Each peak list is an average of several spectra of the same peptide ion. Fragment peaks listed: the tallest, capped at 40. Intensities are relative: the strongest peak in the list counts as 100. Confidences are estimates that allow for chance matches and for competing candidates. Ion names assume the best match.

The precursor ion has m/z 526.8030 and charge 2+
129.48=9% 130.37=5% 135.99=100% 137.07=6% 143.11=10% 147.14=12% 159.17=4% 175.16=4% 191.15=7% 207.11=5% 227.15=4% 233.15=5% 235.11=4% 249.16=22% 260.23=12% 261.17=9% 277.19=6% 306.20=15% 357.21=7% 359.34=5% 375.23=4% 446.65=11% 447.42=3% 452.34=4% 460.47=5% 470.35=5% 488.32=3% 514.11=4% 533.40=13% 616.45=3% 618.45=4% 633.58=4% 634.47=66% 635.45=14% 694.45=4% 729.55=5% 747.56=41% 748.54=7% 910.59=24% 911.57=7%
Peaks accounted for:
  135.99 Y immonium
  143.11 b2+
  147.14 y1+
  260.23 y2+
  306.20 b3+
  359.34 y3+
  533.40 y5+
  616.45 y6-H2O+
  634.47 y6+
  635.45 y6+ 13C
  694.45 b7+
  729.55 y7-H2O+
  747.56 y7+
  748.54 y7+ 13C
  910.59 y8+
  911.57 y8+ 13C
Possible peptides:
- AAYLTSSVLK, 99%
Modified residues: none
Share of listed intensity explained: 70%
Cleavages seen: 7 of 9
Taxon: Zea mays

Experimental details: Origin (species): Zea mays. Fragmentation type: HCD. Fragment m/z values are accurate only to about 0.5.